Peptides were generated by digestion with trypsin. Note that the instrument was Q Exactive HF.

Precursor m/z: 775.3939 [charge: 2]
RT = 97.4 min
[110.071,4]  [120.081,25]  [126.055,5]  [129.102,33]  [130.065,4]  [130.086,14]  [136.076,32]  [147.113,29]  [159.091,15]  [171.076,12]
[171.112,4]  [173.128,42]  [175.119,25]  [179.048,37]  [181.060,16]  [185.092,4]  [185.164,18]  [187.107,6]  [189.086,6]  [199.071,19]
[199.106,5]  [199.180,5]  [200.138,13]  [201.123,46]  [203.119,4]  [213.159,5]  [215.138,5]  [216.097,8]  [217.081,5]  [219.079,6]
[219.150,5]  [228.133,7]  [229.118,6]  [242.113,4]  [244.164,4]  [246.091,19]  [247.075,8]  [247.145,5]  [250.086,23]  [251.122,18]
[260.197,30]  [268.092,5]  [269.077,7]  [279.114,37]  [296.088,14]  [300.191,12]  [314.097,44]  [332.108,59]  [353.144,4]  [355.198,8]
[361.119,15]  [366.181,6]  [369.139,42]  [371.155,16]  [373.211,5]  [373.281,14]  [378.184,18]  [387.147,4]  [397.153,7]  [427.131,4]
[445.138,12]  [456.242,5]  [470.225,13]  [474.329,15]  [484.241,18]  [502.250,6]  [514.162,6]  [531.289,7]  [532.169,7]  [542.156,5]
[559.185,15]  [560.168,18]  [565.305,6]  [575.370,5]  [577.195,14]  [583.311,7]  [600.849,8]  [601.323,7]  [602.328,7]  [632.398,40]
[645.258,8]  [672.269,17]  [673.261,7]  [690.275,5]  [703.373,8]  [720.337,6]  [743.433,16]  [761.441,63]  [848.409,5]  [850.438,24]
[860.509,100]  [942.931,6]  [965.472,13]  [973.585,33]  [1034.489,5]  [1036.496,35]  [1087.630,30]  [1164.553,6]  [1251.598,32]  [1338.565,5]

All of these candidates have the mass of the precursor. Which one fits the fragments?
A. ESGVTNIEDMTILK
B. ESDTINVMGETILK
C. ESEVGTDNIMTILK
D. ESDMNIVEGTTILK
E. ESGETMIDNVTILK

Answer: D
Totals of matched b and y ions: 5 for A, 6 for B, 5 for C, 13 for D and 5 for E.

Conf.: 99%
Fragment ions: y1-H2O 129.102, y1-NH3 130.086, y1 147.113, a2 189.086, b2-H2O 199.071, b2 217.081, y2 260.197, b3-H2O 314.097, b3 332.108, int(DMN) 361.119, int(GTTI) 373.211, y3 373.281, b4-H2O 445.138, int(NIVE) 456.242, y4 474.329, b5-H2O 559.185, b5-NH3 560.168, b5 577.195, y11-NH3++ 601.323, y6 632.398, b6-H2O 672.269, b6 690.275, y7-H2O 743.433, y7 761.441, y8 860.509, y9 973.585, y10 1087.630